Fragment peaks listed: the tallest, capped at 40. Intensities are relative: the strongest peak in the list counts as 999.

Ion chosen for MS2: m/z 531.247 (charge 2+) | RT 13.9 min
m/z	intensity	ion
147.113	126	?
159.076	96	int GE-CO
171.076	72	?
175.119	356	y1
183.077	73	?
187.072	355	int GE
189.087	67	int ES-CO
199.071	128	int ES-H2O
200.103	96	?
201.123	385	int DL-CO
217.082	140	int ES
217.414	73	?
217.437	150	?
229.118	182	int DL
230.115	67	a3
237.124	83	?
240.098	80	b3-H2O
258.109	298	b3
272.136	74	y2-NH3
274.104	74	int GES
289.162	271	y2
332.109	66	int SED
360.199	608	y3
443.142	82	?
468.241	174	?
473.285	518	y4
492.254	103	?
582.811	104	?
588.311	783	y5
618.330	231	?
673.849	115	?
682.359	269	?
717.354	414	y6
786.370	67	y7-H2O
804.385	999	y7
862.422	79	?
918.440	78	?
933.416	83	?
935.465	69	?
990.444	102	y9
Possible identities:
* AGESEDLANR - 0.99
Modified residues: none | Theoretical neutral mass: 1060.4785 Da | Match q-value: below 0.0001 | Protein match: Golgin A2 (GOLGA2, A0A3Q1LTM9) | Location: 282-291 | Observed mass: 1060.479 Da | Order not fixed by the main ion series: G2-E3

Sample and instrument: The sample originates from Bos taurus. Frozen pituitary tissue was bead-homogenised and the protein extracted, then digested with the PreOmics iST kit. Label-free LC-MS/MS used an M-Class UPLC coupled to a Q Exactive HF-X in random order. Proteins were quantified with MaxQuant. Sample conditions: material: anterior pituitary; treatment: high plane of nutrition; time: 21 weeks of age. For digestion, trypsin was used. Dissociation method: HCD.